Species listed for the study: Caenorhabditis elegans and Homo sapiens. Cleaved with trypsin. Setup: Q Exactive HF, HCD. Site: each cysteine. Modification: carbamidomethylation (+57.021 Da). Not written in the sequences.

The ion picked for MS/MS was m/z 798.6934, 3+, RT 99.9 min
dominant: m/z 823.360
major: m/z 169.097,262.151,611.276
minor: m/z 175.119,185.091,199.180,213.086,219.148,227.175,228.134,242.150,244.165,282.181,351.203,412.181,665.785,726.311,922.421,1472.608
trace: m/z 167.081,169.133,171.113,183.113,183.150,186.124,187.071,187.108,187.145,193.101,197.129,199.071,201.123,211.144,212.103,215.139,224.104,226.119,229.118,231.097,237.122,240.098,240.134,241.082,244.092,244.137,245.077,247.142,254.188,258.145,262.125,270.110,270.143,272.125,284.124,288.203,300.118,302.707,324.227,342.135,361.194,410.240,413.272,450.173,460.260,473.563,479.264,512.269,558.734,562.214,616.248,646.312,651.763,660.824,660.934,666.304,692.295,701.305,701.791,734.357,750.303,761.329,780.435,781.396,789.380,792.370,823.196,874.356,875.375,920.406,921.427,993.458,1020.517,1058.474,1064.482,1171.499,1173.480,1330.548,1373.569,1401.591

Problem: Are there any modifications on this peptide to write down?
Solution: Yes: oxidation on M4.

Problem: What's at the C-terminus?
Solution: Arginine (R).

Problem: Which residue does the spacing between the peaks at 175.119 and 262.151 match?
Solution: For a gap of 87.032, the match is serine (S), with residue mass 87.032.

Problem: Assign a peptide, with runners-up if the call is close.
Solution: VFEM(+15.99)THPEVEDAAVPDSFDSR
Match confidence: almost certain, 99%
Alternative assignments: -

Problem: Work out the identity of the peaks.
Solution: y1 175.119; y2 262.151; y5 611.276; y6 726.311; y7 823.360; y7^2 412.181; y8 922.421; y9 993.458; y10 1064.482; b2 247.142; b6 761.329; b11 1330.548; b11^2 665.785; b12 1401.591; b12^2 701.305; b13 1472.608; y2-18 244.137; b12-18^2 692.295; a2 219.148; int. AAV 242.150; int. PDS 300.118; int. PDSFD 562.214

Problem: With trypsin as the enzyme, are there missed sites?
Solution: No site was missed.

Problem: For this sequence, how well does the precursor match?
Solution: Theory gives m/z 798.6900; the error is then +4.3 ppm.